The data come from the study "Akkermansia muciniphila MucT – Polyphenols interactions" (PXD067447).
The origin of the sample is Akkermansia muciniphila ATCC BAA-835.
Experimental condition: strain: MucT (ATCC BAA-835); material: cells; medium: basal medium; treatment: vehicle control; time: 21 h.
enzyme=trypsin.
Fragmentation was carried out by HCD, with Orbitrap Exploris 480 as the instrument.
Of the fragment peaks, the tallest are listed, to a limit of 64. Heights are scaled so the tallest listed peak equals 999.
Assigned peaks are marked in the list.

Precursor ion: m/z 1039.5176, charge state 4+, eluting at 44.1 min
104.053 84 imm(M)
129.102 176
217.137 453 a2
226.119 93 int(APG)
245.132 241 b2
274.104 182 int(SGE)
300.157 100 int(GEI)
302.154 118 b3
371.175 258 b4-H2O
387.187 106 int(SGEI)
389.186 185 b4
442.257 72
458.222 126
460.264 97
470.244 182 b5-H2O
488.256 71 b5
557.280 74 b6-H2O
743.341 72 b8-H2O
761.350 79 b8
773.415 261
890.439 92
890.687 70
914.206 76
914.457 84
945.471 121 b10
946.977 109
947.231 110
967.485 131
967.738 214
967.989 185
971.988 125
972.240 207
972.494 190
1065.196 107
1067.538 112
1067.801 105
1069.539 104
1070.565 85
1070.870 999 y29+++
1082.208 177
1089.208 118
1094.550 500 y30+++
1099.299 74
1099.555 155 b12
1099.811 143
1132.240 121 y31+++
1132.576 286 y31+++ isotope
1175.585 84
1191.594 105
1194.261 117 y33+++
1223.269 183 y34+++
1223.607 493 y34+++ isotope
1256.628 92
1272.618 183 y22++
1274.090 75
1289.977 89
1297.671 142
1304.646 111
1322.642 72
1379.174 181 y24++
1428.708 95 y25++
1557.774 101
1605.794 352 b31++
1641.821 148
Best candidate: MLGSVSGEIAPGSLVNVYDKNGELFGAGFWNESSRTPLR (fairly confident)
Mods: none; Chemical formula: C184H284N50O58S; Calculated monoisotopic mass: 4154.0531 Da; Intensity explained: 58%; Bonds covered: 13 of 38; Source protein: PUA domain containing protein (Amuc_1818, B2UN25); Protein positions: 66-104; Protein's organism: Akkermansia muciniphila; Residues the ladder does not order: M1-L2, G7-E8, P11-G12, S13-L14, N16-V17, Y18-N31, E32-R39